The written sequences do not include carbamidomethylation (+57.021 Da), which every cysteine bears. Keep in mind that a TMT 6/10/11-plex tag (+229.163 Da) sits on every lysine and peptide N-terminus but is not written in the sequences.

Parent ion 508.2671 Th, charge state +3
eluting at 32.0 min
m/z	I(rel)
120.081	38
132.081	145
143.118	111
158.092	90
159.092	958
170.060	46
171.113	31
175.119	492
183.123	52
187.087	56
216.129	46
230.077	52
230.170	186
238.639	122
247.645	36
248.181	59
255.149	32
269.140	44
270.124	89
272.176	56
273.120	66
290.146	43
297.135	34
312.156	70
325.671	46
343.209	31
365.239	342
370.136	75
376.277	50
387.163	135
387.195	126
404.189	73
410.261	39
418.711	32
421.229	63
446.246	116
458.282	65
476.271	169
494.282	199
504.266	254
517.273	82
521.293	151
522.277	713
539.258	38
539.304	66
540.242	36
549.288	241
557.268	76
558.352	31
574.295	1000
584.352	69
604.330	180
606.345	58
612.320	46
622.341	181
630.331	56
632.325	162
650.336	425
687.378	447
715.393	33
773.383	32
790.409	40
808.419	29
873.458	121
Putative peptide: EYQWIGLNDR
Certainty: confident
Modifications: only the fixed ones
Theoretical neutral mass: 1521.7779 Da
Share of listed intensity explained: 65%
Bond coverage: 8 of 9
Source protein: Brevican core protein (Bcan, P55068)
Position in protein: 717-726
Precursor neutral mass: 1521.779 Da
Residues the ladder does not order: E1-Y2
Fragment matches:
143.118,internal IG-CO
158.092,y1-NH3
159.092,imm(W)
171.113,internal IG
175.119,y1
230.077,internal ND
230.170,intact tag
273.120,y2-NH3
290.146,y2
387.163,y3-NH3
404.189,y3
494.282,a2
504.266,b2-H2O
517.273,y4
522.277,b2
557.268,y5-NH3
574.295,y5
622.341,a3
632.325,b3-H2O
650.336,b3
687.378,y6
873.458,y7

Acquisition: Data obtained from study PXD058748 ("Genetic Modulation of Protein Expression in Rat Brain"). Organism of origin: Rattus norvegicus. Proteolytic enzyme: trypsin. The mass spectrometer used was Orbitrap Fusion, with HCD as the fragmentation method.